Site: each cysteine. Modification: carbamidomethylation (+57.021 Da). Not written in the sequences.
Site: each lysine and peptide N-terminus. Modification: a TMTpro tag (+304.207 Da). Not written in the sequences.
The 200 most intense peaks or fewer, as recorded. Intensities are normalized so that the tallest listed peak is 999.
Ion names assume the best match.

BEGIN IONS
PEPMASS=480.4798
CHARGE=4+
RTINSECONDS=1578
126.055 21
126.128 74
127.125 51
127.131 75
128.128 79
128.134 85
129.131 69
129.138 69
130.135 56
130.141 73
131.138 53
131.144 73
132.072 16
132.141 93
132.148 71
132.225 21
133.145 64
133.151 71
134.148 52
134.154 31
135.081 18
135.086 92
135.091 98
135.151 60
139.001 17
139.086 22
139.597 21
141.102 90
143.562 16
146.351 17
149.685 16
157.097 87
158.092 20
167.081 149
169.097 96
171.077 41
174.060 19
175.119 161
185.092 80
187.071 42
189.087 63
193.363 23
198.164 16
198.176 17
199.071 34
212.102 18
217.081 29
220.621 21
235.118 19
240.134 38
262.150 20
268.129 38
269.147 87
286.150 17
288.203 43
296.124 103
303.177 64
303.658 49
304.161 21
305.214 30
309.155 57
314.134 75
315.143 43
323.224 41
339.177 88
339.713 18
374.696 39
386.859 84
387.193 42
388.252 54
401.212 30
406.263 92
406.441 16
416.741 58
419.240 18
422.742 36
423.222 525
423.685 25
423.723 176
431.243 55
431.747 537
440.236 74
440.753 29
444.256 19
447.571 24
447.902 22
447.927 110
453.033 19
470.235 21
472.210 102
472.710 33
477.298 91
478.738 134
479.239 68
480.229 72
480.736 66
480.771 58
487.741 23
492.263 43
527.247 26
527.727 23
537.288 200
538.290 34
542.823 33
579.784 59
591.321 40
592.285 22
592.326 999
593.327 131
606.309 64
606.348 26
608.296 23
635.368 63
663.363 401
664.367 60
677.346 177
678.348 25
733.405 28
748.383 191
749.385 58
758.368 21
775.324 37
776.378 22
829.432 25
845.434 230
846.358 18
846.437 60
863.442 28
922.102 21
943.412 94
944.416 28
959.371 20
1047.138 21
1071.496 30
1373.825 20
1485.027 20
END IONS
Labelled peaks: 175.119 y1 +R, 303.177 y2 +Q, 440.236 y3 +H, 220.621 y3++, 537.288 y4 +P, 269.147 y4++, 775.324 y6 +AS[Phospho], 846.358 y7 +A, 423.685 y7++, 943.412 y8 +P, 472.210 y8++, 315.143 y8+++, 406.263 b1 +T, 477.298 b2 +A, 592.326 b3 +D, 663.363 b4 +A, 158.092 y1-NH3, 286.150 y2-NH3, 606.309 y5-H3PO4, 303.658 y5-H3PO4++, 677.346 y6-H3PO4, 339.177 y6-H3PO4++, 748.383 y7-H3PO4, 374.696 y7-H3PO4++, 845.434 y8-H3PO4, 423.222 y8-H3PO4++, 487.741 y9-H3PO4++, 527.727 y9-H2O++, 579.784 y11-H3PO4++, 829.432 b6-H2O, 635.368 a4, 141.102 AP-CO internal, 157.097 PS-CO internal, 167.081 PS-H2O internal, 169.097 AP internal, 185.092 PS internal, 187.071 AD internal, 189.087 SE-CO internal, 199.071 SE-H2O internal, 217.081 SE internal, 235.118 PH internal, 240.134 PAA internal, 296.124 PSE-H2O internal, 314.134 PSE internal, 305.214 tag ion, 126.128 tag reporter, 127.125 tag reporter, 127.131 tag reporter, 128.128 tag reporter, 128.134 tag reporter, 129.131 tag reporter, 129.138 tag reporter, 130.135 tag reporter, 130.141 tag reporter, 131.138 tag reporter, 131.144 tag reporter, 132.141 tag reporter, 132.148 tag reporter, 133.145 tag reporter, 133.151 tag reporter, 134.148 tag reporter, 134.154 tag reporter, 135.151 tag reporter, 304.161 y5-H3PO4++ iso1, 423.723 y8-H3PO4++ iso1, 472.710 y8++ iso1, 538.290 y4 iso1, 593.327 b3 iso1, 664.367 b4 iso1, 678.348 y6-H3PO4 iso1, 749.385 y7-H3PO4 iso1, 846.437 y8-H3PO4 iso1, 944.416 y8 iso1
Proposed peptides:
1. TADAPSEPAAS[Phospho]PHQR (confidence 0.99)
Modifications: phosphorylation on S11 | Chemical formula: C71[13C]7H125N22[15N]2O30P | Calculated monoisotopic mass: 1917.8907 Da | Backbone bonds with an ion: 11 of 14 | Protein match: Protein FAM171A1 (FAM171A1, Q5VUB5) | Location: 839-853 | Observed mass: 1917.890 Da

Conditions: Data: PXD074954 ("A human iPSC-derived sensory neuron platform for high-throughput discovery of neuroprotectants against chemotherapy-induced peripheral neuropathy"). The material is from Homo sapiens. Recorded for this sample: run type: fraction series; extract: Fe-NTA phosphopeptide enrichment; fraction: 7. Protein cleavage by trypsin. How were the spectra acquired? On Orbitrap Ascend, using HCD.